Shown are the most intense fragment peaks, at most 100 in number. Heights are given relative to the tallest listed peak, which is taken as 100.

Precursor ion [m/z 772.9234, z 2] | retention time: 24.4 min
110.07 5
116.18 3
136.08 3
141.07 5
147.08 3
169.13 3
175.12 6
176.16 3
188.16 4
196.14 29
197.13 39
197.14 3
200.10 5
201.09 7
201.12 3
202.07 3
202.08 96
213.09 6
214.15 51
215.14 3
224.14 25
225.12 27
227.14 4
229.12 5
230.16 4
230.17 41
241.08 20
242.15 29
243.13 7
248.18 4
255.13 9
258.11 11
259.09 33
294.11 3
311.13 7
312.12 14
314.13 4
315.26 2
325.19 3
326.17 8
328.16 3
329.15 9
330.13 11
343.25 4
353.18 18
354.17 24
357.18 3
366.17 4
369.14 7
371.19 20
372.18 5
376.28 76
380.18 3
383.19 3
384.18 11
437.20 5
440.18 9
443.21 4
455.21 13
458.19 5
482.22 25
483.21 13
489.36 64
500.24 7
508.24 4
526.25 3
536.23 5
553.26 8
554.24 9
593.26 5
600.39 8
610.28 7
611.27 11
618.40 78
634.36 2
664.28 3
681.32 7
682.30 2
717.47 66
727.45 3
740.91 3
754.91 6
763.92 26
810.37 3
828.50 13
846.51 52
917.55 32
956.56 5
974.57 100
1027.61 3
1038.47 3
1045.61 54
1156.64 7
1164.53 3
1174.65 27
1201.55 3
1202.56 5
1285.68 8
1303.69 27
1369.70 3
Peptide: QLEEAGAEVELK[TMT6plex] - 99%
Mods: a TMT 6/10/11-plex tag on K12; Matched intensity: 75%; Residues the ladder does not order: Q1-L2
Peak assignments: 376.28 y1 | 489.36 y2 | 618.40 y3 | 717.47 y4 | 846.51 y5 | 917.55 y6 | 974.57 y7 | 1045.61 y8 | 1174.65 y9 | 1303.69 y10 | 242.15 b2 | 371.19 b3 | 500.24 b4 | 600.39 y3-H2O | 828.50 y5-H2O | 956.56 y7-H2O | 1027.61 y8-H2O | 1156.64 y9-H2O | 1285.68 y10-H2O | 224.14 b2-H2O | 225.12 b2-NH3 | 353.18 b3-H2O | 354.17 b3-NH3 | 482.22 b4-H2O | 483.21 b4-NH3 | 553.26 b5-H2O | 554.24 b5-NH3 | 610.28 b6-H2O | 611.27 b6-NH3 | 681.32 b7-H2O | 682.30 b7-NH3 | 810.37 b8-H2O | 1038.47 b10-H2O | 214.15 a2 | 763.92 precursor-H2O²⁺ | 200.10 internal-AGA | 201.09 internal-EA | 201.12 internal-EV-CO | 215.14 internal-LE-CO | 229.12 internal-EV | 241.08 internal-EE-H2O | 243.13 internal-LE | 258.11 internal-EAG | 259.09 internal-EE | 312.12 internal-EEA-H2O | 329.15 internal-EAGA | 330.13 internal-EEA | 357.18 internal-GAEV | 372.18 internal-LEE | 443.21 internal-LEEA | 230.17 cleaved tag

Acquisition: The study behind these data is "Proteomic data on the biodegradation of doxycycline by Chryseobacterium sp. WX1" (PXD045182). Organism: Chryseobacterium sp. P567. Recorded for this sample: strain: WX1; material: cells; time: 24 h; medium: doxycycline degradation medium. Proteins were proteolysed with trypsin. These are HCD spectra acquired on Orbitrap Exploris 480.